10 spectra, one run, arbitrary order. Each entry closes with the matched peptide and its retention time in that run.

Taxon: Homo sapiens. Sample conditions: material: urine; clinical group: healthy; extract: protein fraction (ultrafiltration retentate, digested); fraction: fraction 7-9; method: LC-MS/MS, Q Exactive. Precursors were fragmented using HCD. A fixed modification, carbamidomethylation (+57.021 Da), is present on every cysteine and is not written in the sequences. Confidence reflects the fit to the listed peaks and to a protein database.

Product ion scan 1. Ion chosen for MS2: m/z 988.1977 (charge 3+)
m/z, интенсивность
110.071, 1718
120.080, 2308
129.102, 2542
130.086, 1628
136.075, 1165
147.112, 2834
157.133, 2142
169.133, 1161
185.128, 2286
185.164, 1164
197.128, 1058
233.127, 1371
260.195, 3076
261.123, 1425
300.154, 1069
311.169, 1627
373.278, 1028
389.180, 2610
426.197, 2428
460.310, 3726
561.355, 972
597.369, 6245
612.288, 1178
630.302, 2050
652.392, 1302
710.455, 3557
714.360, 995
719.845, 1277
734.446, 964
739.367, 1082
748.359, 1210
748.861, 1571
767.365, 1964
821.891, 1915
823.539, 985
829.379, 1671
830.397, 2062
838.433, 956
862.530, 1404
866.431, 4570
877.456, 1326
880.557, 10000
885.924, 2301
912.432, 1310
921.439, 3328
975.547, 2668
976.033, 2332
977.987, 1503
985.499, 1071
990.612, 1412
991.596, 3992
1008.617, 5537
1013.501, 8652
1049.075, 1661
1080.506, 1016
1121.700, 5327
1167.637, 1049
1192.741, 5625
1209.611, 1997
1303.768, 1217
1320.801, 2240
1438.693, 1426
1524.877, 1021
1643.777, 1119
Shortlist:
* IADSKDHVFPVNDGFQALQGIIHSILK | 0.99
Explained peaks: imm(H) at 110.071 | imm(F) at 120.080 | y1-H2O at 129.102 | y1-NH3 at 130.086 | y1 at 147.112 | a2 at 157.133 | internal PV-CO at 169.133 | b2 at 185.128 | internal PV at 197.128 | y2 at 260.195 | b3 at 300.154 | internal PVN at 311.169 | y3 at 373.278 | internal PVND at 426.197 | y4 at 460.310 | y10²⁺ at 561.355 | y5 at 597.369 | b6-H2O at 612.288 | b6 at 630.302 | y12-NH3²⁺ at 652.392 | y6 at 710.455 | b13²⁺ at 719.845 | a7 at 739.367 | b14²⁺ at 748.359 | b14²⁺ M+1 at 748.861 | b7 at 767.365 | b15²⁺ at 821.891 | y7 at 823.539 | a8 at 838.433 | b8 at 866.431 | y8 at 880.557 | b16²⁺ at 885.924 | b17-H2O²⁺ at 912.432 | b17²⁺ at 921.439 | y18²⁺ at 975.547 | b18²⁺ at 977.987 | y9-H2O at 990.612 | y9-NH3 at 991.596 | y9 at 1008.617 | b9 at 1013.501 | y19²⁺ at 1049.075 | y10 at 1121.700 | y11 at 1192.741 | b11 at 1209.611 | y12-NH3 at 1303.768 | y12 at 1320.801 | b13 at 1438.693 | y14 at 1524.877
Eluted at 54.2 min

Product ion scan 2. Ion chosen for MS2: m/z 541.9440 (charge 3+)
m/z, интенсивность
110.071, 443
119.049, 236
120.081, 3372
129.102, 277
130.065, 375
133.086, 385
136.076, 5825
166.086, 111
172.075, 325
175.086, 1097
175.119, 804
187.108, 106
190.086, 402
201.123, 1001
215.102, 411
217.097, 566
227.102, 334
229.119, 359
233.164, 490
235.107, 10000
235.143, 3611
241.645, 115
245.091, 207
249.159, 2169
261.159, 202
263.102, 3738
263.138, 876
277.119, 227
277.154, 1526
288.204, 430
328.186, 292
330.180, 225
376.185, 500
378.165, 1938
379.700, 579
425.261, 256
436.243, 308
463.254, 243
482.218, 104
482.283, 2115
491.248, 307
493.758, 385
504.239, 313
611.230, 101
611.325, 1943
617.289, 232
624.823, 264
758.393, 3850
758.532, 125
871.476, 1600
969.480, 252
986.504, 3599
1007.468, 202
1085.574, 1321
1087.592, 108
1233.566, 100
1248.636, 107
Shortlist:
* DFIYVDIFEGHLR | 0.99
Explained peaks: imm(H) at 110.071 | imm(F) at 120.081 | imm(Y) at 136.076 | y1 at 175.119 | internal VD-CO at 187.108 | internal DI-CO at 201.123 | internal VD at 215.102 | internal DI at 229.119 | internal FI-CO at 233.164 | a2 at 235.107 | internal YV-CO at 235.143 | y4²⁺ at 241.645 | b2-H2O at 245.091 | internal IY-CO at 249.159 | internal FI at 261.159 | b2 at 263.102 | internal YV at 263.138 | internal FE at 277.119 | internal IY at 277.154 | y2 at 288.204 | internal VDI at 328.186 | b3 at 376.185 | internal YVD at 378.165 | y6²⁺ at 379.700 | y3 at 425.261 | y7²⁺ at 436.243 | y4 at 482.283 | internal IYVD at 491.248 | y8²⁺ at 493.758 | y5 at 611.325 | y10²⁺ at 624.823 | y6 at 758.393 | y7 at 871.476 | y8-NH3 at 969.480 | y8 at 986.504 | y9 at 1085.574 | y10 at 1248.636
Eluted at 47.2 min

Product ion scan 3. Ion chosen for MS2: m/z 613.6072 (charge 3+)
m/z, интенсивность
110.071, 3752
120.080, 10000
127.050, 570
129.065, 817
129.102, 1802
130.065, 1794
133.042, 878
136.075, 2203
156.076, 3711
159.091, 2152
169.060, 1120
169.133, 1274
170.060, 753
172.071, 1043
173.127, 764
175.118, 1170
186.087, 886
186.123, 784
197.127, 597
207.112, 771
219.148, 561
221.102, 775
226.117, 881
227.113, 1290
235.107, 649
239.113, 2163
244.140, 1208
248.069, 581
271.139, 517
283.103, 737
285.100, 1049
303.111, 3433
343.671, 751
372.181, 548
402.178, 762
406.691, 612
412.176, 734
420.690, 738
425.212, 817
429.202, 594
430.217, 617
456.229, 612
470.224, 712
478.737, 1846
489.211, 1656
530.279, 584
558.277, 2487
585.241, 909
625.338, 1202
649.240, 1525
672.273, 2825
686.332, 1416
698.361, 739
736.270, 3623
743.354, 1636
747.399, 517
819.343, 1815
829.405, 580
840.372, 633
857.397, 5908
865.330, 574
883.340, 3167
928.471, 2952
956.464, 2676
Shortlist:
* SRWQQGNVFSCSVM[Oxidation]H | 0.99
Explained peaks: imm(H) at 110.071 | imm(F) at 120.080 | imm(C(cam)) at 133.042 | y1 at 156.076 | imm(W) at 159.091 | internal GN at 172.071 | internal QG at 186.087 | internal FS-CO at 207.112 | b2-NH3 at 227.113 | internal FS at 235.107 | y2-CH4SO at 239.113 | b2 at 244.140 | internal SC at 248.069 | internal GNV at 271.139 | y2-H2O at 285.100 | y2 at 303.111 | b5²⁺ at 343.671 | b6²⁺ at 372.181 | y3 at 402.178 | b7-NH3²⁺ at 420.690 | y4-CH4SO at 425.212 | b7²⁺ at 429.202 | b3 at 430.217 | b8-NH3²⁺ at 470.224 | b8²⁺ at 478.737 | y4 at 489.211 | a4 at 530.279 | b4 at 558.277 | y5-CH4SO at 585.241 | y5 at 649.240 | y6-CH4SO at 672.273 | b5 at 686.332 | y6 at 736.270 | b6 at 743.354 | y7-CH4SO at 819.343 | a7 at 829.405 | b7-NH3 at 840.372 | b7 at 857.397 | y7-H2O at 865.330 | y7 at 883.340 | a8 at 928.471 | b8 at 956.464
Eluted at 26.6 min

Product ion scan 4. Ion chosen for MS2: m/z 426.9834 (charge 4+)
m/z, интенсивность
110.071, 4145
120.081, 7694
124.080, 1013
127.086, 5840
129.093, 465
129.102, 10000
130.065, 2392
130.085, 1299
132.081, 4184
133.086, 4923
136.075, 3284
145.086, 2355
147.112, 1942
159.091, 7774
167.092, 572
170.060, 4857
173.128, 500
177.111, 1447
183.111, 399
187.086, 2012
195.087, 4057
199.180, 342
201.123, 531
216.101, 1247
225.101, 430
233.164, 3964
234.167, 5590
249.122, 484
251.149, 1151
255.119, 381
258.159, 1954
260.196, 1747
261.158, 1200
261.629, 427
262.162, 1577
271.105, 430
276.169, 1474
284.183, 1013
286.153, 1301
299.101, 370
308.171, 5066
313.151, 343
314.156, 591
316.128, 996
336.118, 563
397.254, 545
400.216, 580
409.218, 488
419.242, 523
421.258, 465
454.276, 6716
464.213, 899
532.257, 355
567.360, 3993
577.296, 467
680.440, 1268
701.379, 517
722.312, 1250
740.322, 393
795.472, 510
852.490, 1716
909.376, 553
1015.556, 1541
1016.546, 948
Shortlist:
* VWEFKYGDLLGHLK | 0.98
Explained peaks: imm(H) at 110.071 | imm(F) at 120.081 | y1-H2O at 129.102 | y1-NH3 at 130.085 | imm(Y) at 136.075 | y1 at 147.112 | imm(W) at 159.091 | a2 at 258.159 | y2 at 260.196 | y5²⁺ at 284.183 | b2 at 286.153 | internal LGH at 308.171 | internal YGD at 336.118 | y3 at 397.254 | internal LLGH at 421.258 | y4 at 454.276 | internal KYGD at 464.213 | y5 at 567.360 | y6 at 680.440 | y12-H2O²⁺ at 701.379 | y7 at 795.472 | y8 at 852.490 | y9 at 1015.556
Eluted at 40.7 min

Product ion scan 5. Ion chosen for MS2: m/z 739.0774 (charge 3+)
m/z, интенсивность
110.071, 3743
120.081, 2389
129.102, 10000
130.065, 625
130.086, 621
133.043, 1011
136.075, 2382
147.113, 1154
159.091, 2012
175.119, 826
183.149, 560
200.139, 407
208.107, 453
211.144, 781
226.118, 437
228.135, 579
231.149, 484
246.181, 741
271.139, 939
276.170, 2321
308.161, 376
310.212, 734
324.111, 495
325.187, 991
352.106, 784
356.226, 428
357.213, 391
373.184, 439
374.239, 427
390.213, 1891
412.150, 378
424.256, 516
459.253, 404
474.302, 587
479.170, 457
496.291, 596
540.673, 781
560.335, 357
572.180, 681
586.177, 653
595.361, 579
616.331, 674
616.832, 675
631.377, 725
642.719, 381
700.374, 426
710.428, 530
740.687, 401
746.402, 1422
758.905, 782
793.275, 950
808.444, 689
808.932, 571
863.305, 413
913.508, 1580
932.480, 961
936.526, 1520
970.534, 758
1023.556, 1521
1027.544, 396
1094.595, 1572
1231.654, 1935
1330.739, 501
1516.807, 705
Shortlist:
* FKNPLVWVHASPEHVVVTR | 0.99
Explained peaks: imm(H) at 110.071 | imm(F) at 120.081 | imm(W) at 159.091 | y1 at 175.119 | internal PL-CO at 183.149 | internal PL at 211.144 | b2 at 276.170 | internal PLV at 310.212 | internal NPL at 325.187 | b3-NH3 at 373.184 | b3 at 390.213 | internal NPLV at 424.256 | y4 at 474.302 | internal PLVW at 496.291 | internal PLVWV at 595.361 | y11²⁺ at 616.331 | y11²⁺ M+1 at 616.832 | y6 at 710.428 | y13²⁺ at 758.905 | y14²⁺ at 808.444 | y16²⁺ at 913.508 | y8 at 936.526 | b17²⁺ at 970.534 | y9 at 1023.556 | y10 at 1094.595 | y11 at 1231.654 | y12 at 1330.739 | y13 at 1516.807
Eluted at 33.0 min

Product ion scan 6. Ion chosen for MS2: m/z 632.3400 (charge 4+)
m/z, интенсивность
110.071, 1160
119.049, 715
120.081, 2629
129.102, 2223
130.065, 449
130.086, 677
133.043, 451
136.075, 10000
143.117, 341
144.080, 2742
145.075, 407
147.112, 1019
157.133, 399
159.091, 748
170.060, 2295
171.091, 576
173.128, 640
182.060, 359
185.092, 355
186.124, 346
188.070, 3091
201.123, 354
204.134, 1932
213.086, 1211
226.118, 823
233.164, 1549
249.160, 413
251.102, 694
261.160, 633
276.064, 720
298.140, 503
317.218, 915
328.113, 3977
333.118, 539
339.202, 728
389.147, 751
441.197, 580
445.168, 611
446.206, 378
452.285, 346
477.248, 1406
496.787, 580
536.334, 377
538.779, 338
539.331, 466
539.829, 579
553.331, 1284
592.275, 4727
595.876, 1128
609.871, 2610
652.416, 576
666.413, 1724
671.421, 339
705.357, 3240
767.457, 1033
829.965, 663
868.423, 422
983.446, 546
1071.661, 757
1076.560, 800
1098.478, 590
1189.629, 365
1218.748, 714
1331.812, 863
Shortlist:
* LFKQLHPQLLLPDDYLDCLGK | 0.99
Explained peaks: imm(H) at 110.071 | imm(F) at 120.081 | y1-H2O at 129.102 | y1-NH3 at 130.086 | imm(C(cam)) at 133.043 | imm(Y) at 136.075 | y1 at 147.112 | internal PD-CO at 185.092 | b3-H2O²⁺ at 186.124 | y2 at 204.134 | internal PD at 213.086 | internal PQ at 226.118 | a2 at 233.164 | b2 at 261.160 | internal DC at 276.064 | y3 at 317.218 | internal PDD at 328.113 | internal PQL at 339.202 | internal LDC at 389.147 | internal LPDD at 441.197 | internal PQLL at 452.285 | y4 at 477.248 | b8²⁺ at 496.787 | b9²⁺ at 553.331 | y5 at 592.275 | b10²⁺ at 609.871 | b11²⁺ at 666.413 | y6 at 705.357 | b6 at 767.457 | b14²⁺ at 829.965 | y7 at 868.423 | y8 at 983.446 | y9 at 1098.478 | b11 at 1331.812
Eluted at 42.6 min

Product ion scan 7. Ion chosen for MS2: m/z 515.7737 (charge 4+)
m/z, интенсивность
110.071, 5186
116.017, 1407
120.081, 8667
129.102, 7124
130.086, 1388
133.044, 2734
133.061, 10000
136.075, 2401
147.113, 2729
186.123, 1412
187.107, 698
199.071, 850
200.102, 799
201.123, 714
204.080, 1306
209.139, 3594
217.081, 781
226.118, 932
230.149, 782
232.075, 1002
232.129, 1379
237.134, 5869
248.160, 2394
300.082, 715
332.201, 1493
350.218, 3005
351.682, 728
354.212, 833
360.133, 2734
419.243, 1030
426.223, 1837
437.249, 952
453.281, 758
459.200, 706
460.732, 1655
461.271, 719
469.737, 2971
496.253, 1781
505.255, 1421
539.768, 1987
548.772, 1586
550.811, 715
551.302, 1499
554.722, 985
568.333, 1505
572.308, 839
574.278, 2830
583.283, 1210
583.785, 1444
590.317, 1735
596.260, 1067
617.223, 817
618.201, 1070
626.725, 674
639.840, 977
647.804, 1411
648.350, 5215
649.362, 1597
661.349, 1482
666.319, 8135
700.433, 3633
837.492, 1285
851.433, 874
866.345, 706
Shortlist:
* HVISNDVCAQVHPQKVTK | 0.99
Explained peaks: imm(H) at 110.071 | y1-H2O at 129.102 | y1-NH3 at 130.086 | imm(C(cam)) at 133.044 | y1 at 147.113 | a2 at 209.139 | y2-H2O at 230.149 | b2 at 237.134 | y2 at 248.160 | b3 at 350.218 | internal PQK at 354.212 | internal CAQ at 360.133 | b4 at 437.249 | internal PQKV at 453.281 | internal VCAQ at 459.200 | y10²⁺ at 568.333 | y11-NH3²⁺ at 639.840 | y11²⁺ at 648.350 | b6 at 666.319 | y6 at 700.433 | y7 at 837.492
Eluted at 18.0 min

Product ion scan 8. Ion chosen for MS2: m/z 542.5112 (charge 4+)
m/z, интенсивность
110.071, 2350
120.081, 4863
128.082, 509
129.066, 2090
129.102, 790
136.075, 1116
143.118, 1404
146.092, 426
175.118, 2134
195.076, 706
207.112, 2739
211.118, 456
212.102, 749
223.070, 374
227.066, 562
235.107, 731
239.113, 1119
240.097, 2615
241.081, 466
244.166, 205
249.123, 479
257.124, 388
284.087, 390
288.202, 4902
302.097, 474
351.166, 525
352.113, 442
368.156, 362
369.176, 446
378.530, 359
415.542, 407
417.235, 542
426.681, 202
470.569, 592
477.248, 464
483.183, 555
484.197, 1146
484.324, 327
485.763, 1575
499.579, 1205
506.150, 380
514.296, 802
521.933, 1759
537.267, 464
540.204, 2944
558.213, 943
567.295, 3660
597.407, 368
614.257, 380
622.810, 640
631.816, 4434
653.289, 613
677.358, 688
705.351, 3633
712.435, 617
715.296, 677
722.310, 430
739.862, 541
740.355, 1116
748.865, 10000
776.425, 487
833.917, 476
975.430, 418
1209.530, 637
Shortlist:
* QQEDGISFEYHRYPELR | 0.99
Explained peaks: imm(H) at 110.071 | imm(F) at 120.081 | imm(Y) at 136.075 | y1 at 175.118 | internal SF-CO at 207.112 | internal SF at 235.107 | b2-H2O at 239.113 | b2-NH3 at 240.097 | b2 at 257.124 | internal EDG-H2O at 284.087 | y2 at 288.202 | internal EDG at 302.097 | b3-H2O at 368.156 | y8³⁺ at 378.530 | y6²⁺ at 417.235 | y10³⁺ at 470.569 | y7-NH3²⁺ at 477.248 | b4-H2O at 483.183 | y7²⁺ at 485.763 | y11³⁺ at 499.579 | y4 at 514.296 | b5-H2O at 540.204 | b5 at 558.213 | y8²⁺ at 567.295 | y9-H2O²⁺ at 622.810 | y9²⁺ at 631.816 | b6-H2O at 653.289 | y5 at 677.358 | y10²⁺ at 705.351 | y11-H2O²⁺ at 739.862 | y11-NH3²⁺ at 740.355 | y11²⁺ at 748.865 | y13²⁺ at 833.917
Eluted at 28.9 min

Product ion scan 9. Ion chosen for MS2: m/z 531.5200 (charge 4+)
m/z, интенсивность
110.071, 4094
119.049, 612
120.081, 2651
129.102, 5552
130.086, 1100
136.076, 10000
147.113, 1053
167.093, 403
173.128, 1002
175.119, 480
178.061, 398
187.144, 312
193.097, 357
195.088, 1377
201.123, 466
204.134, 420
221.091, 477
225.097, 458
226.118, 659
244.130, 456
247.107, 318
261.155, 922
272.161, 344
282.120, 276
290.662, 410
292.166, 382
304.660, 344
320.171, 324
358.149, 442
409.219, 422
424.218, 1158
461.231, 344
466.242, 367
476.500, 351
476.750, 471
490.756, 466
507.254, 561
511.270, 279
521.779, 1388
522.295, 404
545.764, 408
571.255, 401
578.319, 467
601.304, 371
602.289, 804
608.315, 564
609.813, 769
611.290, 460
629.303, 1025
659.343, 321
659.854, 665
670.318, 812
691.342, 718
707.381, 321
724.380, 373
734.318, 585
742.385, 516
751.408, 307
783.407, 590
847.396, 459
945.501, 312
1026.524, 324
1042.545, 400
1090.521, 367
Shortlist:
* YGHSLALYKDKIYM[Oxidation]YGGK | 0.99
Explained peaks: imm(H) at 110.071 | y1-H2O at 129.102 | y1-NH3 at 130.086 | imm(Y) at 136.076 | y1 at 147.113 | internal GH-CO at 167.093 | internal SL-CO at 173.128 | a2 at 193.097 | internal GH at 195.088 | internal SL at 201.123 | y2 at 204.134 | b2 at 221.091 | internal HS at 225.097 | y3-NH3 at 244.130 | y3 at 261.155 | internal SLA at 272.161 | internal GHS at 282.120 | internal YK at 292.166 | b3 at 358.149 | internal HSLA at 409.219 | y4 at 424.218 | y11³⁺ at 461.231 | y16⁴⁺ at 476.500 | y16⁴⁺ M+1 at 476.750 | y17⁴⁺ at 490.756 | y5-CH4SO at 507.254 | y9²⁺ at 545.764 | y5 at 571.255 | y10-NH3²⁺ at 601.304 | y10²⁺ at 609.813 | b6-H2O at 611.290 | b6 at 629.303 | y11-CH4SO²⁺ at 659.343 | y6-CH4SO at 670.318 | y11²⁺ at 691.342 | b7-H2O at 724.380 | y6 at 734.318 | b7 at 742.385 | y13-CH4SO²⁺ at 751.408 | y13²⁺ at 783.407 | y7 at 847.396 | y9-CH4SO at 1026.524 | y9 at 1090.521
Eluted at 25.7 min

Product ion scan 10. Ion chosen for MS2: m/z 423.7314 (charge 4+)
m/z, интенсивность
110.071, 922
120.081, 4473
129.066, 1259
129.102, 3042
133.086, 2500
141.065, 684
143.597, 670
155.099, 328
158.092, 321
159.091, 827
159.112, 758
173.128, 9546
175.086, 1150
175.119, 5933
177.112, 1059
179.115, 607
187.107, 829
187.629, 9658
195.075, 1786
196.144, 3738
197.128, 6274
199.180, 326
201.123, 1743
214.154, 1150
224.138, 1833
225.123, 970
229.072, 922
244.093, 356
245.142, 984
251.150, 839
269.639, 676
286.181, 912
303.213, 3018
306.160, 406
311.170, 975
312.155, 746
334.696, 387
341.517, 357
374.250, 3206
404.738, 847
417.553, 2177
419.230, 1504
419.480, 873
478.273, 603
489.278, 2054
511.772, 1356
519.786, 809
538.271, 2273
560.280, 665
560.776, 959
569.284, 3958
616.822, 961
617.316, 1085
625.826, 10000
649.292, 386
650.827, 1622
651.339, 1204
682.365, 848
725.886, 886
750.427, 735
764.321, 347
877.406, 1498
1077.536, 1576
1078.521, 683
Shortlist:
* QLSLLDRFTEDAKR | 0.99
Explained peaks: imm(F) at 120.081 | y2-NH3²⁺ at 143.597 | y1-NH3 at 158.092 | internal LS-CO at 173.128 | y1 at 175.119 | y3-NH3²⁺ at 179.115 | y3²⁺ at 187.629 | internal LS at 201.123 | a2 at 214.154 | b2-H2O at 224.138 | b2-NH3 at 225.123 | y4²⁺ at 245.142 | y2 at 303.213 | b3-H2O at 311.170 | b3-NH3 at 312.155 | y8³⁺ at 341.517 | y3 at 374.250 | b7-H2O²⁺ at 404.738 | y10³⁺ at 417.553 | prec-H2O⁴⁺ at 419.230 | prec-H2O⁴⁺ M+1 at 419.480 | b8-H2O²⁺ at 478.273 | y4 at 489.278 | y8²⁺ at 511.772 | y9-H2O²⁺ at 560.280 | y9-NH3²⁺ at 560.776 | y9²⁺ at 569.284 | y10-H2O²⁺ at 616.822 | y10-NH3²⁺ at 617.316 | y10²⁺ at 625.826 | b11-H2O²⁺ at 650.827 | y11²⁺ at 682.365 | y12²⁺ at 725.886
Eluted at 34.7 min